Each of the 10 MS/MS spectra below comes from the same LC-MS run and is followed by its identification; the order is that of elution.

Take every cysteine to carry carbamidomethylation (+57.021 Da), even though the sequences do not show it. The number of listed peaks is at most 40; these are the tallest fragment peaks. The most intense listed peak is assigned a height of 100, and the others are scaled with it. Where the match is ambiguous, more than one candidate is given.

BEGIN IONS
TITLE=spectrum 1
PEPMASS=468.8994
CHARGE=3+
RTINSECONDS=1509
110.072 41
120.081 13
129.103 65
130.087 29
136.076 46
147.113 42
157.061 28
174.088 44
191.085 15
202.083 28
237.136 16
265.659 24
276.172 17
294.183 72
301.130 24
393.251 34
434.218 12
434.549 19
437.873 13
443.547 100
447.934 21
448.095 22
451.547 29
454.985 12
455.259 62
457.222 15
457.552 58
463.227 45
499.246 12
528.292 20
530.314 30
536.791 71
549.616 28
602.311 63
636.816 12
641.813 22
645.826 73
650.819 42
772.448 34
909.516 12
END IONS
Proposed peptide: NSMYHNKHVFK [firm, 99%]
Mods: none; Molecular formula: C63H93N19O16S; Error: -0.3 ppm; Cleavages seen: 9 of 10; Order taken from the database: N6-K7
Identified fragments: 110.07: Imm-H, 120.08: Imm-F, 129.10: y1-H2O+, 130.09: y1-NH3+, 136.08: Imm-Y, 147.11: y1+, 174.09: a2+, 202.08: b2+, 237.14: int(HV), 265.66: y4++, 276.17: y2-H2O+, 294.18: y2+, 301.13: int(YH), 393.25: y3+, 455.26: y7++, 463.23: parent-NH3+++, 530.31: y4+, 536.79: y8++, 602.31: y9++, 636.82: y10-H2O++, 645.83: y10++, 772.45: y6+, 909.52: y7+

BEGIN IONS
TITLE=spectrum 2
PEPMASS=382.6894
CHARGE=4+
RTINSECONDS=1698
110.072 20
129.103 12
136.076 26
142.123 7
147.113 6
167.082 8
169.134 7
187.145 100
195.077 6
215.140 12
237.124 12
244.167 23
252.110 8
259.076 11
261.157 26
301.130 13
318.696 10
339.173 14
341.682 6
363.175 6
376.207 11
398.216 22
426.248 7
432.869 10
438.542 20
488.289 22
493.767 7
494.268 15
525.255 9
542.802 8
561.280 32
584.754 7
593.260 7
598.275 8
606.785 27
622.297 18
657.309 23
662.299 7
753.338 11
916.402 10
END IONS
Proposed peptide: TLTYRNSMYHNK [firm, 99%]
Mods: none; Molecular formula: C66H102N20O20S; Error: -1.0 ppm; Cleavages seen: 7 of 11; Order taken from the database: T1-L2, R5-M8
Identified fragments: 110.07: Imm-H, 129.10: y1-H2O+, 136.08: Imm-Y, 147.11: y1+, 187.15: a2+, 215.14: b2+, 252.11: int(HN), 261.16: y2+, 301.13: int(YH), 398.22: y3+, 438.54: y10+++, 525.26: y8++, 561.28: y4+, 598.28: y9-NH3++, 606.79: y9++, 657.31: y10++

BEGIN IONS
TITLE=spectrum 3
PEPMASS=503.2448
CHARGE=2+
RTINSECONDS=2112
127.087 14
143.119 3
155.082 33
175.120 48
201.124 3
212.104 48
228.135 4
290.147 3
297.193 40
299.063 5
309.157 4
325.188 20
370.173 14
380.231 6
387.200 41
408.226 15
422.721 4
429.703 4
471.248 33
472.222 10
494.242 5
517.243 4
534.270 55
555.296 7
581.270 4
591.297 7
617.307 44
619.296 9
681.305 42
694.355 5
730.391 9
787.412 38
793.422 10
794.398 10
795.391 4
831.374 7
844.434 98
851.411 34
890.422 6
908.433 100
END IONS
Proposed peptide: PGGLM[+15.9949]FPDR [firm, 99%]
Mods: oxidation on M5; Molecular formula: C44H68N12O13S; Error: +0.1 ppm; Cleavages seen: 8 of 8; Order taken from the database: none
Identified fragments: 127.09: a2+, 155.08: b2+, 175.12: y1+, 212.10: b3+, 228.14: int(GGL), 290.15: y2+, 297.19: a4+, 325.19: b4+, 370.17: y3-NH3+, 387.20: y3+, 408.23: b5-CH4SO+, 471.25: parent-CH4SO++, 472.22: b5+, 494.24: parent-H2O++, 517.24: y4-NH3+, 534.27: y4+, 555.30: b6-CH4SO+, 591.30: a6+, 617.31: y5-CH4SO+, 619.30: b6+, 681.31: y5+, 730.39: y6-CH4SO+, 787.41: y7-CH4SO+, 831.37: b8+, 844.43: y8-CH4SO+, 851.41: y7+, 890.42: y8-H2O+, 908.43: y8+

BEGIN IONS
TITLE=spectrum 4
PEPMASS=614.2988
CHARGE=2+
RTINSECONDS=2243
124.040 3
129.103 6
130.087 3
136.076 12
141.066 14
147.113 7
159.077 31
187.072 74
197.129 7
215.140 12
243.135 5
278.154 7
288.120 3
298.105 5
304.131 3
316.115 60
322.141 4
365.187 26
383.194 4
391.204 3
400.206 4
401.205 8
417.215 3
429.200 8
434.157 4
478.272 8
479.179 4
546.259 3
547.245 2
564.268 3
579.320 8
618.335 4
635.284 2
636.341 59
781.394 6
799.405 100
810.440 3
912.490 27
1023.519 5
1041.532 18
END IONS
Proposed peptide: GEEIYGTISMK [firm, 99%]
Mods: none; Molecular formula: C53H86N12O19S; Error: -1.8 ppm; Cleavages seen: 9 of 10; Order taken from the database: G1-E2
Identified fragments: 129.10: y1-H2O+, 130.09: y1-NH3+, 136.08: Imm-Y, 147.11: y1+, 159.08: a2+, 187.07: b2+, 197.13: int(TI-H2O), 215.14: int(TI), 243.14: int(EI), 278.15: y2+, 288.12: a3+, 298.11: b3-H2O+, 304.13: int(YGT-H2O), 316.12: b3+, 322.14: int(YGT), 365.19: y3+, 391.20: y7-H2O++, 400.21: y7++, 401.21: a4+, 429.20: b4+, 478.27: y4+, 579.32: y5+, 618.34: y6-H2O+, 636.34: y6+, 781.39: y7-H2O+, 799.41: y7+, 912.49: y8+, 1023.52: y9-H2O+, 1041.53: y9+

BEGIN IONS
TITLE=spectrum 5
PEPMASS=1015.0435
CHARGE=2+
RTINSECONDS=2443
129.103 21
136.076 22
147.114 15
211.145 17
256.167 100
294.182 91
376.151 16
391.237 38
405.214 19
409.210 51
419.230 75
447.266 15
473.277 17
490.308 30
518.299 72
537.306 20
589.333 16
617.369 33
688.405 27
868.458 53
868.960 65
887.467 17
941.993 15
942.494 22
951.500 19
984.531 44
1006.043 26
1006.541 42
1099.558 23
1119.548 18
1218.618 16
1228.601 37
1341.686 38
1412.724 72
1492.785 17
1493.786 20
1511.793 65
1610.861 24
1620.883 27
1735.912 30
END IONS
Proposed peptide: AALYVVAIEDRQYKDFK [firm, 99%]
Mods: none; Molecular formula: C94H145N23O27; Error: +2.2 ppm; Cleavages seen: 12 of 16; Order taken from the database: A1-L3, R11-Y13
Identified fragments: 129.10: y1-H2O+, 136.08: Imm-Y, 147.11: y1+, 256.17: b3+, 294.18: y2+, 391.24: a4+, 409.21: y3+, 419.23: b4+, 490.31: a5+, 518.30: b5+, 537.31: y4+, 617.37: b6+, 688.41: b7+, 868.46: b15++, 868.96: b15++ isotope, 887.47: y14++, 941.99: b16++, 942.49: b16++ isotope, 984.53: y7+, 1006.04: parent-H2O++, 1006.54: parent-NH3++, 1099.56: y8+, 1228.60: y9+, 1341.69: y10+, 1412.72: y11+, 1492.79: b13+, 1493.79: y12-H2O+, 1511.79: y12+, 1610.86: y13+, 1620.88: b14+, 1735.91: b15+

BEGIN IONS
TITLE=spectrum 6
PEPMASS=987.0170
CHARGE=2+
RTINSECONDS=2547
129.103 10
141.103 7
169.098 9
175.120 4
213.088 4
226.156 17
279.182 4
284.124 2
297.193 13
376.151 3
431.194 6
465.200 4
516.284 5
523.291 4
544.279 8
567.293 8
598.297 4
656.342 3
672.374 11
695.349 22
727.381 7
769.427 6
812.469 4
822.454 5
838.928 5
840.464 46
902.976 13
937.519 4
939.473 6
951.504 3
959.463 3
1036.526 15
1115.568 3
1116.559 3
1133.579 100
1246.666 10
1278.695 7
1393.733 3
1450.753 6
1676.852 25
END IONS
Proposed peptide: APKPEGFLPPPFPPPGGDR [firm, 99%]
Mods: none; Molecular formula: C94H137N23O24; Error: -0.6 ppm; Cleavages seen: 12 of 18; Order taken from the database: P4-E5, P11-F12, P14-D18
Identified fragments: 141.10: a2+, 169.10: b2+, 175.12: y1+, 226.16: int(PK), 279.18: b3-H2O+, 284.12: int(PEG), 297.19: b3+, 431.19: int(PEGF), 523.29: b5+, 544.28: int(PEGFL), 567.29: y11++, 598.30: y6+, 656.34: int(PKPEGF), 695.35: y7+, 727.38: b7+, 812.47: a8+, 822.45: b8-H2O+, 838.93: y16++, 840.46: b8+, 902.98: y17++, 937.52: b9+, 939.47: y9+, 951.50: y18++, 1036.53: y10+, 1115.57: y11-H2O+, 1116.56: y11-NH3+, 1133.58: y11+, 1246.67: y12+, 1278.70: b12+, 1393.73: y13+, 1450.75: y14+, 1676.85: y16+

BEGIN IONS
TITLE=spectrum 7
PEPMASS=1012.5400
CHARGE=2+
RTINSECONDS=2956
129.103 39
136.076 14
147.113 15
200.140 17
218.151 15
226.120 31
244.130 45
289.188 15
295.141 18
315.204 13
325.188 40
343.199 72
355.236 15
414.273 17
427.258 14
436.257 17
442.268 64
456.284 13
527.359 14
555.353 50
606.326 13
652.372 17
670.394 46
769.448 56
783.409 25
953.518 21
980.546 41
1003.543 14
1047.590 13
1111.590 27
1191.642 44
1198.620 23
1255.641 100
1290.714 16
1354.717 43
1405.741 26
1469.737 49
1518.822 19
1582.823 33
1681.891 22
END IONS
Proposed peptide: DKVVLDVGSGTGILSM[+15.9949]FAAK [firm, 99%]
Mods: oxidation on M16; Molecular formula: C89H150N22O29S; Error: -0.3 ppm; Cleavages seen: 14 of 19; Order taken from the database: D1-K2, G10-T11, G12-I13, L14-M16
Identified fragments: 129.10: y1-H2O+, 147.11: y1+, 200.14: y2-H2O+, 218.15: y2+, 226.12: b2-H2O+, 244.13: b2+, 289.19: y3+, 315.20: a3+, 325.19: b3-H2O+, 343.20: b3+, 414.27: a4+, 427.26: int(VVLD), 436.26: y4+, 442.27: b4+, 527.36: a5+, 555.35: b5+, 606.33: y6-CH4SO+, 652.37: b6-H2O+, 769.45: b7+, 783.41: y7+, 953.52: y9+, 980.55: parent-CH4SO++, 1003.54: parent-H2O++, 1047.59: y11-CH4SO+, 1111.59: y11+, 1191.64: y13-CH4SO+, 1198.62: y12+, 1255.64: y13+, 1290.71: y14-CH4SO+, 1354.72: y14+, 1405.74: y15-CH4SO+, 1469.74: y15+, 1518.82: y16-CH4SO+, 1582.82: y16+, 1681.89: y17+

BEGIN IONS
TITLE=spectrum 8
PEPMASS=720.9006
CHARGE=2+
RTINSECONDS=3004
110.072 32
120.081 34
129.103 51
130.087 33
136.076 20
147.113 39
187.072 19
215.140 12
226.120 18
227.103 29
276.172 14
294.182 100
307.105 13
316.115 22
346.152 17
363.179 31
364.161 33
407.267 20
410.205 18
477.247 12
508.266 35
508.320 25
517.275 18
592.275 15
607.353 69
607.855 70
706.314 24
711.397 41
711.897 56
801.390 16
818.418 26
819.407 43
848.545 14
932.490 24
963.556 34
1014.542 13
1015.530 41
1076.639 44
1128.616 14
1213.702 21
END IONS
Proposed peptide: [+42.0106]-ANHLDNIITIFK [good, 90%]
Mods: acetylation on the N-terminus; Molecular formula: C66H105N17O19; Error: +6.5 ppm; Cleavages seen: 7 of 11; Order taken from the database: A1-N2, D5-I8
Identified fragments: 110.07: Imm-H, 120.08: Imm-F, 129.10: y1-H2O+, 130.09: y1-NH3+, 147.11: y1+, 215.14: int(IT), 276.17: y2-H2O+, 294.18: y2+, 407.27: y3+, 508.32: y4+, 607.35: y10++, 607.86: y10++ isotope, 711.90: parent-H2O++, 963.56: y8+, 1076.64: y9+, 1213.70: y10+

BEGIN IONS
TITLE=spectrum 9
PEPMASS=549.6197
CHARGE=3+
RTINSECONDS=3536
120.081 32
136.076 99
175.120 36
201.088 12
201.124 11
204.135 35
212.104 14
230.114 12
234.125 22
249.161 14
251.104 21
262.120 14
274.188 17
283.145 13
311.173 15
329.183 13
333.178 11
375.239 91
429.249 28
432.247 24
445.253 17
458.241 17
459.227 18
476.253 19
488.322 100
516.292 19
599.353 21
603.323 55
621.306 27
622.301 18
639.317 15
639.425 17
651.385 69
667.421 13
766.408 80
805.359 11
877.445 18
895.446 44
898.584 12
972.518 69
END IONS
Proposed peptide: QTVFYLEDYLTVR [firm, 99%]
Mods: none; Molecular formula: C77H115N17O23; Error: +1.3 ppm; Cleavages seen: 10 of 12; Order taken from the database: Q1-T2, L6-E7
Identified fragments: 120.08: Imm-F, 136.08: Imm-Y, 175.12: y1+, 201.12: int(TV), 212.10: b2-H2O+, 230.11: b2+, 274.19: y2+, 311.17: b3-H2O+, 329.18: b3+, 375.24: y3+, 458.24: b4-H2O+, 459.23: b4-NH3+, 476.25: b4+, 488.32: y4+, 621.31: b5-H2O+, 639.32: b5+, 651.39: y5+, 766.41: y6+, 877.45: y7-H2O+

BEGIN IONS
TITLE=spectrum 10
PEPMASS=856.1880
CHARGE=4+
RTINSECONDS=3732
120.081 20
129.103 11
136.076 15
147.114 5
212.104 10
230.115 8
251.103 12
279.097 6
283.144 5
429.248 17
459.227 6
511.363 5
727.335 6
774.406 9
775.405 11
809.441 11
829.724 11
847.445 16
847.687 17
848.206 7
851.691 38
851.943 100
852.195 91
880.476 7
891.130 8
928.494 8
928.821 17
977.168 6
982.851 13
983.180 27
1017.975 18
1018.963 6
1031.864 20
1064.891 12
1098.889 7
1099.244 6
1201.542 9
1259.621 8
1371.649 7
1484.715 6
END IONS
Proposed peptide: QTVFYLEDYLTVRRGEEIYGTISMKPNAK [good, 90%]
Mods: none; Molecular formula: C154H241N39O47S; Error: -4.6 ppm; Cleavages seen: 8 of 28; Order taken from the database: Q1-T2, L6-D8, Y9-I22, S23-K25, P26-A28
Identified fragments: 120.08: Imm-F, 129.10: y1-H2O+, 136.08: Imm-Y, 147.11: y1+, 212.10: b2-H2O+, 230.12: b2+, 251.10: int(DY-CO), 279.10: int(DY), 283.14: int(PNA), 429.25: y4+, 459.23: b4-NH3+, 775.41: y7+, 809.44: y21+++, 851.69: parent-H2O++++, 851.94: parent-NH3++++, 852.20: parent-NH3++++ isotope, 928.49: y24+++, 928.82: y24+++ isotope, 982.85: y25+++, 983.18: y25+++ isotope, 1031.86: y26+++, 1064.89: y27+++

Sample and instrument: Sample origin: Homo sapiens. Digestion of the proteins employed trypsin. Tandem mass spectra were obtained by HCD.